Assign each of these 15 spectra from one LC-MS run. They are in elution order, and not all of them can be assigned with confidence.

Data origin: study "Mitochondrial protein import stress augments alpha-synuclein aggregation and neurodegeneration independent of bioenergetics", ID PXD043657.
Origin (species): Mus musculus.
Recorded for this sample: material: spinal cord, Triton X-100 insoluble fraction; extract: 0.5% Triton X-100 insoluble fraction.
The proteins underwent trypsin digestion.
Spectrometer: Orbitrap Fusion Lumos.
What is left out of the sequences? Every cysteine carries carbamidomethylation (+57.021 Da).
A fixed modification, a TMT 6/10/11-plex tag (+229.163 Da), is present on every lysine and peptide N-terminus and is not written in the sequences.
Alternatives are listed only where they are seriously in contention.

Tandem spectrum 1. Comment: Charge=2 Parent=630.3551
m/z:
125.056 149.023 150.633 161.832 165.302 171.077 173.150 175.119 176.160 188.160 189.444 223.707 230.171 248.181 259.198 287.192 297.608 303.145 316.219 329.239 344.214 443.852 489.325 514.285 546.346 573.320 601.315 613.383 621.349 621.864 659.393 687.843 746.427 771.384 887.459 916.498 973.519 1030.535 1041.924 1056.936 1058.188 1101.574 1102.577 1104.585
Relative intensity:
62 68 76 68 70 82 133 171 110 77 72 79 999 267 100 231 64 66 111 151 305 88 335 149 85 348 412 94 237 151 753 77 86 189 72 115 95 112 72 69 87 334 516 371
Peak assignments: intact tag at 230.171; a1 at 259.198; b1 at 287.192; a2 at 316.219; b2 at 344.214; y2 at 489.325; b4 at 514.285; y3 at 546.346; a5 at 573.320; b5 at 601.315; precursor-H2O++ at 621.349; y4 at 659.393; y5 at 746.427; b7 at 771.384; y7 at 916.498; y8 at 973.519
Proposed peptide: GGP(ox)GSP(ox)GP(ox)K
Confidence in the match: 0.75
Other contenders: something unlisted 0.25

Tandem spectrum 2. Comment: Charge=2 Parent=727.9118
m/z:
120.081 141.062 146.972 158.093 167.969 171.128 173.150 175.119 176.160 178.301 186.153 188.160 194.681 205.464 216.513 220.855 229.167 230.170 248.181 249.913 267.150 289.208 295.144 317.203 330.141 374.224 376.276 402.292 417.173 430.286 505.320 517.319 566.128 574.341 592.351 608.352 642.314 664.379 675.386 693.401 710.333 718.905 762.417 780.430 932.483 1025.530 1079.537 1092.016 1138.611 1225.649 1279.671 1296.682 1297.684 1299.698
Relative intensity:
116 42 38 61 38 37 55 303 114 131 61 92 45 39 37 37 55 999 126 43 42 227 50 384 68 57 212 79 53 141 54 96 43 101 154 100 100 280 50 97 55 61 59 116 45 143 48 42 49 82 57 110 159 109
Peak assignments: intact tag at 230.170; a1 at 289.208; b1 at 317.203; y1 at 376.276; a2 at 402.292; b2 at 430.286; y2 at 505.320; b3 at 517.319; b4 at 574.341; y3 at 592.351; b5 at 675.386; y4 at 693.401; precursor-H2O++ at 718.905; b6 at 762.417; y5 at 780.430; b8-H2O at 932.483; y8 at 1025.530; b9 at 1079.537; y9 at 1138.611
Proposed peptide: SISGTSTSEK
Confidence in the match: 0.99
Other contenders: n/a
Calculated monoisotopic mass: 1453.8030 Da
Mass error: +4.2 ppm
From protein: RAS protein activator like 2 (Rasal2, E9PW37)

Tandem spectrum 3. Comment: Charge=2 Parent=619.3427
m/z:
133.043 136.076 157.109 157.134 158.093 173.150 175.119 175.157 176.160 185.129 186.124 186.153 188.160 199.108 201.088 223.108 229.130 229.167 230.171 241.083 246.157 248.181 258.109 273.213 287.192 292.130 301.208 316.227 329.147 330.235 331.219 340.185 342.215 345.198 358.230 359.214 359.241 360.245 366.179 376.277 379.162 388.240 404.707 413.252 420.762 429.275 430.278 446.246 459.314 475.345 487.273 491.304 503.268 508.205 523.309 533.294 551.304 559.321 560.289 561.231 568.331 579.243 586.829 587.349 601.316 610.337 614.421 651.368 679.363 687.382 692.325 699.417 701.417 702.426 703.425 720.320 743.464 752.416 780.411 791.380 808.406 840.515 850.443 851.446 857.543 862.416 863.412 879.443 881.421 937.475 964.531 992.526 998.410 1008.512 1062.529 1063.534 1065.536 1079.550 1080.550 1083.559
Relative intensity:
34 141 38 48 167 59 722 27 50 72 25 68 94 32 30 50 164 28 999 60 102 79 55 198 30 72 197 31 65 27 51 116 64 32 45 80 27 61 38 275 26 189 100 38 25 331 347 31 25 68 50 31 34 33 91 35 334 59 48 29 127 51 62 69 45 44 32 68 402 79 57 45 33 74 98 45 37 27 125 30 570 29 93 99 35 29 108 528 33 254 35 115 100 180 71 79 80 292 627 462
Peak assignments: Imm-Y at 136.076; y1-H2O at 157.109; internal AL-CO at 157.134; y1-NH3 at 158.093; y1 at 175.119; internal AL at 185.129; internal EA at 201.088; y2-NH3 at 229.130; intact tag at 230.171; y2 at 246.157; internal QE at 258.109; a1 at 273.213; internal YQ at 292.130; b1 at 301.208; internal QEA at 329.147; y3-NH3 at 342.215; y3 at 359.241; a2 at 360.245; internal SYQ at 379.162; b2 at 388.240; y4-NH3 at 413.252; y4 at 430.278; internal SYQE at 508.205; a3 at 523.309; b3-H2O at 533.294; b3 at 551.304; y5 at 559.321; precursor-H2O++ at 610.337; a4 at 651.368; b4 at 679.363; y6 at 687.382; a5 at 780.411; b5-NH3 at 791.380; b5 at 808.406; y7 at 850.443; a6 at 851.446; b6-NH3 at 862.416; b6 at 879.443; y8 at 937.475; a7 at 964.531; b7 at 992.526
Proposed peptide: ASYQEALAR
Confidence in the match: 0.99
Other contenders: n/a
Calculated monoisotopic mass: 1236.6665 Da
Mass error: +3.5 ppm
From protein: Glial fibrillary acidic protein (Gfap, P03995)
Termini: one end was not made by the enzyme

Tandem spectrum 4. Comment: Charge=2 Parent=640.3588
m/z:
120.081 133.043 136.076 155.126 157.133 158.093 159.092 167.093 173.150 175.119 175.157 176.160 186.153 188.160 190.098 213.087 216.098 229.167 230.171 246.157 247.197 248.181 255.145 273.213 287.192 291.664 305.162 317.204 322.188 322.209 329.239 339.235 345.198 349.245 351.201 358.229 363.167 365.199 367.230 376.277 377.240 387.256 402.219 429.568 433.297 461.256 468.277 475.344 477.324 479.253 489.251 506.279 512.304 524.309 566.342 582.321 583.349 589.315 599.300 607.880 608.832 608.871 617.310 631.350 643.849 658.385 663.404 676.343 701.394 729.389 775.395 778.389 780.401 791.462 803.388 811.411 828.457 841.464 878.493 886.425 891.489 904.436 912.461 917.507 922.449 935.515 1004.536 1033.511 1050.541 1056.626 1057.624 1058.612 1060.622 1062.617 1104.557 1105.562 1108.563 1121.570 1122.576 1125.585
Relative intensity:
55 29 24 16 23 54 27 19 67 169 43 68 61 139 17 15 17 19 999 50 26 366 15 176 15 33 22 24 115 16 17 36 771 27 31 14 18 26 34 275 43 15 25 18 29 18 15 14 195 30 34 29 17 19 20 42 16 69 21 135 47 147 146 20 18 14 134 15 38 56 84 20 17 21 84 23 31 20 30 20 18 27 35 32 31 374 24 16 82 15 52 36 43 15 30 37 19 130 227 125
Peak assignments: Imm-W at 159.092; intact tag at 230.171; a1 at 317.204; b1 at 345.198; y1 at 376.277; b2 at 402.219; a3 at 461.256; y2 at 477.324; b3 at 489.251; a4 at 589.315; b4-H2O at 599.300; b4 at 617.310; precursor-H2O++ at 631.350; y3 at 663.404; a5 at 775.395; y4 at 791.462; b5 at 803.388; y5 at 878.493; b6-H2O at 886.425; b6 at 904.436; y6-H2O at 917.507; y6 at 935.515
Proposed peptide: N(deam)GSQWTK
Confidence in the match: 0.99
Other contenders: n/a
Calculated monoisotopic mass: 1278.6974 Da
Mass error: +4.4 ppm

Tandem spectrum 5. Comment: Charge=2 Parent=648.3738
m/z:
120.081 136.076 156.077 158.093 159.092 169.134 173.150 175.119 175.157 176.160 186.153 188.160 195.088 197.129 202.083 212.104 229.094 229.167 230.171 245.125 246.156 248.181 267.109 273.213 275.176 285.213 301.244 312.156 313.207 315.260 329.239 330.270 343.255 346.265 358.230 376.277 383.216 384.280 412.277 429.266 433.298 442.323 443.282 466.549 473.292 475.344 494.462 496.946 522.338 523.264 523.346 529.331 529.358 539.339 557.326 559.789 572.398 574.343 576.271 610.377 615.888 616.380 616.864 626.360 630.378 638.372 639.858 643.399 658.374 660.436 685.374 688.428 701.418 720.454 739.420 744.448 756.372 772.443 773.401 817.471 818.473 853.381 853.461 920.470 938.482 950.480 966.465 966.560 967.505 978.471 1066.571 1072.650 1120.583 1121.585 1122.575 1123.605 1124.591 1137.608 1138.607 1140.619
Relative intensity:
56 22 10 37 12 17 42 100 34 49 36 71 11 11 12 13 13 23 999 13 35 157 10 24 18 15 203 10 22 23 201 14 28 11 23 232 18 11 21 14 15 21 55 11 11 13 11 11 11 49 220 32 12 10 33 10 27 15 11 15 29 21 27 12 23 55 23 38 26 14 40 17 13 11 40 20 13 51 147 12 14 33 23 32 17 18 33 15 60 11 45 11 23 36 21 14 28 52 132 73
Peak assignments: Imm-F at 120.081; intact tag at 230.171; a1 at 301.244; b1 at 329.239; y1 at 376.277; b2 at 443.282; y2 at 523.346; a3 at 529.331; b3 at 557.326; a4 at 630.378; y3 at 638.372; precursor-NH3++ at 639.858; b4 at 658.374; y4 at 739.420; b5-NH3 at 756.372; b5 at 773.401; y5 at 853.461; b6 at 920.470; y6-NH3 at 950.480; y6 at 967.505
Proposed peptide: VNNTDFK
Confidence in the match: 0.99
Other contenders: n/a
Calculated monoisotopic mass: 1294.7287 Da
Mass error: +3.4 ppm
From protein: Casein kinase II subunit alpha (Csnk2a1, Q60737)
Termini: one end was not made by the enzyme

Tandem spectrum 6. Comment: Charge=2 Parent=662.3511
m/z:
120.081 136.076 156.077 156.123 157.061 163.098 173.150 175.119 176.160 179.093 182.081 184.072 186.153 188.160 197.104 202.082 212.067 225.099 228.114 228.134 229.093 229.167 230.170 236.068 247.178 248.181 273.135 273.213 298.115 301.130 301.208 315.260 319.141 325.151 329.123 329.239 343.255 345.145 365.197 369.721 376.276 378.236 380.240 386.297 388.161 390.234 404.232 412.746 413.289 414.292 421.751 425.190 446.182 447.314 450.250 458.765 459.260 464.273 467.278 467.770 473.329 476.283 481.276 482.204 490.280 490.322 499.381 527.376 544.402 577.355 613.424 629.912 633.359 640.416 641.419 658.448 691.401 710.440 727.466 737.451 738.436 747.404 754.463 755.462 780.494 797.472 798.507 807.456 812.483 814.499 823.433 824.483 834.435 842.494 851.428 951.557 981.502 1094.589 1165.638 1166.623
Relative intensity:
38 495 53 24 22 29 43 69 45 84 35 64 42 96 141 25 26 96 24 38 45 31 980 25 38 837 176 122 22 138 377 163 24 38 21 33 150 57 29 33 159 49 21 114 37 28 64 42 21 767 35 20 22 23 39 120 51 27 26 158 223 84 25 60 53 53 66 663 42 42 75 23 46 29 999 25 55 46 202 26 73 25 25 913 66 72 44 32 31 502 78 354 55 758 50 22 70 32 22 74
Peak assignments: Imm-Y at 136.076; y1 at 182.081; internal NS-H2O at 184.072; internal SH-CO at 197.104; internal NS at 202.082; internal SH at 225.099; internal LN at 228.134; internal NN at 229.093; intact tag at 230.170; internal HY-CO at 273.135; a1 at 273.213; internal HY at 301.130; b1 at 301.208; y2 at 345.145; a2 at 386.297; internal SHY at 388.161; b2 at 414.292; b7-H2O++ at 481.276; y3 at 482.204; b7++ at 490.280; a3 at 499.381; b3 at 527.376; a4 at 613.424; b4 at 641.419; a5 at 727.466; b5-H2O at 737.451; b5-NH3 at 738.436; b5 at 755.462; a6 at 814.499; b6-H2O at 824.483; b6 at 842.494
Proposed peptide: ALLNNSHYY
Confidence in the match: 0.99
Other contenders: n/a
Calculated monoisotopic mass: 1322.6822 Da
Mass error: +4.1 ppm
From protein: Dihydrolipoyl dehydrogenase, mitochondrial (Dld, O08749)
Termini: one end was not made by the enzyme

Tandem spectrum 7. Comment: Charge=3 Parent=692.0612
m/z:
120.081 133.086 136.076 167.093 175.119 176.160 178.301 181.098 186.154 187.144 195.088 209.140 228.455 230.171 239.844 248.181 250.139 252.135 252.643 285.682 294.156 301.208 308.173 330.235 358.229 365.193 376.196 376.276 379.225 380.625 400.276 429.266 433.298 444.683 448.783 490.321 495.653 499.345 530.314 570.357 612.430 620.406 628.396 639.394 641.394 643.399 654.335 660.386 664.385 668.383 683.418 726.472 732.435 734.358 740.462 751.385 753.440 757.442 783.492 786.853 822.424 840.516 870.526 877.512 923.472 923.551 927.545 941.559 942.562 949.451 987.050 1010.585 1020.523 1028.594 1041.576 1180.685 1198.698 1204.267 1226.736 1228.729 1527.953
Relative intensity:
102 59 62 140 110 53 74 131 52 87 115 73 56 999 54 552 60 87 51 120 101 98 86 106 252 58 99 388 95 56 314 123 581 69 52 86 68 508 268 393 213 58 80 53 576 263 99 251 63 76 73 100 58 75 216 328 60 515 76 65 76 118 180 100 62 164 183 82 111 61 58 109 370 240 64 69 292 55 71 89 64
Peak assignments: y1 at 175.119; intact tag at 230.171; b1 at 301.208; y7++ at 376.196; b2 at 400.276; b3 at 499.345; b4 at 612.430; y6 at 654.335; b5 at 726.472; y7-NH3 at 734.358; y7 at 751.385; b6 at 783.492; y8 at 822.424; b7 at 840.516; y9 at 923.472; b8-H2O at 923.551; b8 at 941.559; y10 at 1020.523
Proposed peptide: AVVLNGGTIPTAPPSHTGR
Confidence in the match: 0.99
Other contenders: n/a
Calculated monoisotopic mass: 2073.1534 Da
Mass error: +4.0 ppm
From protein: G-protein coupled receptor family C group 5 member B (Gprc5b, Q923Z0)
Termini: one end was not made by the enzyme

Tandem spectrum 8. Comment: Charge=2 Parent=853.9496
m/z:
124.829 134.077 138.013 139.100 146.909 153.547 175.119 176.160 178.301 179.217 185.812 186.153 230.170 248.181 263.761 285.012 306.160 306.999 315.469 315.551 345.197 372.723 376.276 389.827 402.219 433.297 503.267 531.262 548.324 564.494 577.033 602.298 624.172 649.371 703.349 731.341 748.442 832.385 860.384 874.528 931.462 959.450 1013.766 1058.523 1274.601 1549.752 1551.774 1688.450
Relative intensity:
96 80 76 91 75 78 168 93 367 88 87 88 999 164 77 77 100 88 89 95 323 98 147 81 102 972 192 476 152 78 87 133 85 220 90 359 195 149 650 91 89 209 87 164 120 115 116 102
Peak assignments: intact tag at 230.170; b1 at 345.197; y1 at 376.276; b2 at 402.219; y2 at 433.297; a3 at 503.267; b3 at 531.262; y3 at 548.324; b4 at 602.298; y4 at 649.371; a5 at 703.349; b5 at 731.341; y5 at 748.442; a6 at 832.385; b6 at 860.384; a7 at 931.462; b7 at 959.450; b8 at 1058.523; b10 at 1274.601
Proposed peptide: DGEAEEVVTN(deam)GK
Confidence in the match: 0.99
Other contenders: n/a
Calculated monoisotopic mass: 1705.8776 Da
Mass error: +4.1 ppm
From protein: Protein-arginine deiminase type-2 (Padi2, Q08642)

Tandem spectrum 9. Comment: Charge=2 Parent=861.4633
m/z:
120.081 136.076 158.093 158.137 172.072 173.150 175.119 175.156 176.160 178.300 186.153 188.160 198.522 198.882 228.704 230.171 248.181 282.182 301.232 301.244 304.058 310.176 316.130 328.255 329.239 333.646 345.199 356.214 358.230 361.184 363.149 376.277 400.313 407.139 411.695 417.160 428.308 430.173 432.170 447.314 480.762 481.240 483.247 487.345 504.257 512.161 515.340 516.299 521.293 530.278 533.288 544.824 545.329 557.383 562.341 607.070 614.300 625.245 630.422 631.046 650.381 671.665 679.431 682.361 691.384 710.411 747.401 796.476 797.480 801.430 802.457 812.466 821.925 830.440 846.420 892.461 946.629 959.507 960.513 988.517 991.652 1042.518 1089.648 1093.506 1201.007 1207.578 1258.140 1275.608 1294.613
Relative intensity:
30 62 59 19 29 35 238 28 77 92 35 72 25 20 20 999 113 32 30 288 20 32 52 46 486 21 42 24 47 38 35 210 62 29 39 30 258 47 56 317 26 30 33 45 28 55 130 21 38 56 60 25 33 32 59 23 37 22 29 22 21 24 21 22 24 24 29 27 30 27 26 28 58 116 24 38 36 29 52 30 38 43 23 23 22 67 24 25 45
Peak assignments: intact tag at 230.171; a1 at 301.244; b1 at 329.239; y1 at 376.277; a2 at 400.313; b2 at 428.308; internal PW(diox)N at 430.173; y2 at 447.314; a3 at 487.345; b3 at 515.340; y3 at 562.341; y4 at 691.384; y6 at 892.461; y7-NH3 at 1093.506; y8 at 1207.578; b9 at 1275.608; y9 at 1294.613
Proposed peptide: VVSPW(diox)NSEDAK
Confidence in the match: 0.90
Other contenders: n/a
Calculated monoisotopic mass: 1720.9038 Da
Mass error: +4.8 ppm
From protein: Pyruvate dehydrogenase E1 component subunit beta, mitochondrial (Pdhb, Q9D051)

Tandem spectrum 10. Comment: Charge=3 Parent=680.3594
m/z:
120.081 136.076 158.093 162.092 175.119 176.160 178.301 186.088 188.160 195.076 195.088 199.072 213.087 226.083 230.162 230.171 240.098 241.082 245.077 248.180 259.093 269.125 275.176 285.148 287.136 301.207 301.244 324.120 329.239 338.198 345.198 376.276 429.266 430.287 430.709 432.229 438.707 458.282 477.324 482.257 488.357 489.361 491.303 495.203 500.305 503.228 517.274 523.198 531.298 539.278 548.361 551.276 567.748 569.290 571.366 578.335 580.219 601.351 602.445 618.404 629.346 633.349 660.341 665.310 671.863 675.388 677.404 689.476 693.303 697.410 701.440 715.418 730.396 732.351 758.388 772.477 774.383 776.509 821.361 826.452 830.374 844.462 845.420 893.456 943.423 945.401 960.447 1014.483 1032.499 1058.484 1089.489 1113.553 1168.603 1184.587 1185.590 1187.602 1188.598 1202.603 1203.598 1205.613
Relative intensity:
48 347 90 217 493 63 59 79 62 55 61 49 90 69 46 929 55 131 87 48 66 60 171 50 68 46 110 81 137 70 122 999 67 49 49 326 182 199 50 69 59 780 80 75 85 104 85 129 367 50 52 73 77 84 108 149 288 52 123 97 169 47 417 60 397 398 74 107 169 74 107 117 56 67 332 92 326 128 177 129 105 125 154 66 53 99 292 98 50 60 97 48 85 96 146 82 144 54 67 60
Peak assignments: intact tag at 230.171; y1 at 376.276; b2 at 432.229; y2 at 489.361; b3 at 531.298; y3 at 602.445; y10++ at 633.349; b4 at 660.341; y4 at 689.476; b5 at 774.383; y5 at 776.509; b6 at 845.420; b7-NH3 at 943.423; b7 at 960.447; b8 at 1089.489
Proposed peptide: SDVENADESSSSILK
Confidence in the match: 0.99
Other contenders: n/a
Calculated monoisotopic mass: 2038.0472 Da
Mass error: +4.5 ppm
From protein: Electrogenic sodium bicarbonate cotransporter 1 (Slc4a4, O88343)

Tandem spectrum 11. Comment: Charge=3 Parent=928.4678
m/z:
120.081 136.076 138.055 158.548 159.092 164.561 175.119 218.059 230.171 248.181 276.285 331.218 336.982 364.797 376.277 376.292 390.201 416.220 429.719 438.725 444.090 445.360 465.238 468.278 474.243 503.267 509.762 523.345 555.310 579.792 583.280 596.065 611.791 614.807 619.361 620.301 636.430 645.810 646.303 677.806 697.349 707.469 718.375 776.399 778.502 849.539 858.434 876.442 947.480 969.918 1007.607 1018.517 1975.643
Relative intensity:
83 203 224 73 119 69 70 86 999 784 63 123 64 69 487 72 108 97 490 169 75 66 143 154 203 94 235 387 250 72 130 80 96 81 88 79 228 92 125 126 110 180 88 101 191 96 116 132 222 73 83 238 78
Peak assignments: Imm-F at 120.081; Imm-Y at 136.076; internal GC at 218.059; intact tag at 230.171; b1 at 331.218; y1 at 376.277; b6-H2O++ at 429.719; b6++ at 438.725; b7-H2O++ at 465.238; b2 at 468.278; b7++ at 474.243; b8++ at 509.762; y2 at 523.345; b3 at 555.310; b9++ at 583.280; b10++ at 611.791; y3 at 636.430; y4 at 707.469; b4 at 718.375; y5 at 778.502; y6 at 849.539; b6-H2O at 858.434; b6 at 876.442; b7 at 947.480; y8 at 1007.607; b8 at 1018.517
Proposed peptide: THSYGTAAM(ox)GCVYMGTAAALFK selected as M+1
Confidence in the match: 0.98
Other contenders: n/a
Calculated monoisotopic mass: 2781.3694 Da
From protein: NADH dehydrogenase [ubiquinone] 1 alpha subcomplex subunit 11 (Ndufa11, Q9D8B4)

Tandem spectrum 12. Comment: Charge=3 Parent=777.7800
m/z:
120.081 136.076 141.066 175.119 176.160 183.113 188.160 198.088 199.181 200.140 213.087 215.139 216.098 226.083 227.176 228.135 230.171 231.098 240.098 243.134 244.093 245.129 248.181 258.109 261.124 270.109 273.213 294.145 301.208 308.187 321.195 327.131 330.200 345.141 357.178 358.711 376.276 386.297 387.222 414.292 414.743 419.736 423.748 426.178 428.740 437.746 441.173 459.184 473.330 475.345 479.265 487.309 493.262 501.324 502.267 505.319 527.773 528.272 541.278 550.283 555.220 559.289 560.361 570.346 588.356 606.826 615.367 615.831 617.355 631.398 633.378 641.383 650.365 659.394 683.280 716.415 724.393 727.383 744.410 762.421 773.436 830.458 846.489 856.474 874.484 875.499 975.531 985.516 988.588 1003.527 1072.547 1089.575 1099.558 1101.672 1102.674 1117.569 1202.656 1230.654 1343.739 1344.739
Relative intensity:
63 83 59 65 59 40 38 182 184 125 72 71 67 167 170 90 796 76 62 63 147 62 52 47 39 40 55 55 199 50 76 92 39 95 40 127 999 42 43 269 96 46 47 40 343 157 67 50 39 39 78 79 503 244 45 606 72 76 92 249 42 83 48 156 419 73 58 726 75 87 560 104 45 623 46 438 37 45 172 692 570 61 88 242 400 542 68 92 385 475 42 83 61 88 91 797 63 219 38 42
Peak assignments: internal SAG-H2O at 198.088; internal LI-CO at 199.181; internal NL-CO at 200.140; internal TE-H2O at 213.087; internal LE-CO at 215.139; internal SAG at 216.098; internal EN-H2O at 226.083; internal LI at 227.176; internal NL at 228.135; intact tag at 230.171; internal TE at 231.098; internal EQ-H2O at 240.098; internal LE at 243.134; internal EN at 244.093; internal EQ at 258.109; a1 at 273.213; b1 at 301.208; y3-H2O++ at 308.187; internal TEN-H2O at 327.131; internal TEN at 345.141; internal ENL at 357.178; y1 at 376.276; a2 at 386.297; b2 at 414.292; a3 at 473.330; y2-H2O at 487.309; b3 at 501.324; y2 at 505.319; a4 at 560.361; b4-H2O at 570.346; b4 at 588.356; y3-H2O at 615.367; a5 at 631.398; y3 at 633.378; b5-H2O at 641.383; b5 at 659.394; b6 at 716.415; y4-H2O at 744.410; y4 at 762.421; b7 at 773.436; a8 at 846.489; b8-H2O at 856.474; b8 at 874.484; y5 at 875.499; a9 at 975.531; b9-H2O at 985.516; y6 at 988.588; b9 at 1003.527; a10 at 1089.575; b10-H2O at 1099.558; y7 at 1101.672; y7 13C at 1102.674; b10 at 1117.569; a11 at 1202.656; b11 at 1230.654; b12 at 1343.739; b12 13C at 1344.739
Proposed peptide: ALSSAGGTENLILLEQEK
Confidence in the match: 0.99
Other contenders: n/a
Calculated monoisotopic mass: 2330.3099 Da
Mass error: +3.6 ppm
From protein: Beta-adducin (Add2, Q9QYB8)
Termini: one end was not made by the enzyme

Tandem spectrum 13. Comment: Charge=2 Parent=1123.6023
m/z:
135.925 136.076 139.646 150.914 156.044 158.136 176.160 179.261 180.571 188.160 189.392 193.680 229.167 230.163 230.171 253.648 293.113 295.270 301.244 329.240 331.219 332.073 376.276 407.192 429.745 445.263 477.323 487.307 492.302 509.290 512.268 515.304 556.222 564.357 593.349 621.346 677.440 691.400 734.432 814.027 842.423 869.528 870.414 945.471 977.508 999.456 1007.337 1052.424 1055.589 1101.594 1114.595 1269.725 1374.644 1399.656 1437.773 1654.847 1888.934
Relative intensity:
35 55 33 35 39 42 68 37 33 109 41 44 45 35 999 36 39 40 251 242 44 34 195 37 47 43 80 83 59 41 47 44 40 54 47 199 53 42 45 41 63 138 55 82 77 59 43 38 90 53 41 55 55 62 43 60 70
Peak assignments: intact tag at 230.171; a1 at 301.244; b1 at 329.240; y1 at 376.276; y2 at 477.323; a3 at 487.307; b3 at 515.304; y3 at 564.357; y4 at 677.440; y8 at 1055.589; precursor-H2O++ at 1114.595; y10 at 1269.725; b11 at 1399.656
Proposed peptide: VGEGFEETLGEAVISTK plus a sodium ion in place of a proton (+21.982 Da), site not determined
Confidence in the match: 0.45
Other contenders: VGEGFEETLGEAVLSTK and a sodium ion in place of a proton (+21.982 Da), position not fixed by the fragments 0.45

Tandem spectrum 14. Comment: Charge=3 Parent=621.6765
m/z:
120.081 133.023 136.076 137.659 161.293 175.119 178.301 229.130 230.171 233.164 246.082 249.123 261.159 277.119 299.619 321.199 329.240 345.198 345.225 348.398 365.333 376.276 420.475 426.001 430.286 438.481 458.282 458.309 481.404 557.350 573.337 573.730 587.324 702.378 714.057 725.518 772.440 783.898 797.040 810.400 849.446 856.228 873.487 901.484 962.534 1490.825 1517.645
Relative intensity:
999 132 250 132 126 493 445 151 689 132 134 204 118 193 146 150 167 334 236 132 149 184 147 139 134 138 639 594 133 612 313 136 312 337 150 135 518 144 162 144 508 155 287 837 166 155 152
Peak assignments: Imm-F at 120.081; y1 at 175.119; y2-NH3 at 229.130; intact tag at 230.171; internal LF-CO at 233.164; internal FE-CO at 249.123; internal LF at 261.159; internal FE at 277.119; b1 at 345.198; y3 at 345.225; a2 at 430.286; b2 at 458.282; y4 at 458.309; b3 at 557.350; y5 at 573.337; y6 at 702.378; b6 at 772.440; y7 at 849.446; a7 at 873.487; b7 at 901.484; y8 at 962.534
Proposed peptide: DLVTGGELFEDIVAR
Confidence in the match: 0.99
Other contenders: n/a
Calculated monoisotopic mass: 1861.9988 Da
Mass error: +4.7 ppm
Termini: one end was not made by the enzyme

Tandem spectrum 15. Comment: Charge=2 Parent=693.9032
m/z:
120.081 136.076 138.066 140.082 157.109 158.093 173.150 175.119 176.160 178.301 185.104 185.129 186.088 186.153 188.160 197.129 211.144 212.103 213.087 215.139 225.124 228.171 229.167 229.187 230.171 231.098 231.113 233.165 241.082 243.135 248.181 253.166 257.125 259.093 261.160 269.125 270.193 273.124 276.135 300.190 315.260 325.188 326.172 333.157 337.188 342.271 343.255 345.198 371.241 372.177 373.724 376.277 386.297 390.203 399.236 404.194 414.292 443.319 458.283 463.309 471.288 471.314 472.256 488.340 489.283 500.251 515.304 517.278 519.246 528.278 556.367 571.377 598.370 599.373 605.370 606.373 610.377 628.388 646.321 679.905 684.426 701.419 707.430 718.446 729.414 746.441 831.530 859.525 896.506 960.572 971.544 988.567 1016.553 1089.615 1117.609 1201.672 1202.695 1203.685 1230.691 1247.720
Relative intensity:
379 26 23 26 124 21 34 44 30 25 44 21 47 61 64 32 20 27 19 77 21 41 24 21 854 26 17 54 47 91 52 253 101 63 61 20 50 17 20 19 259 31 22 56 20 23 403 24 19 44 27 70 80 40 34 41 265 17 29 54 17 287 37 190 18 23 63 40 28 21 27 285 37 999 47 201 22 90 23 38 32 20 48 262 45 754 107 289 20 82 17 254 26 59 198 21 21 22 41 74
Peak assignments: -
Proposed peptide: not identified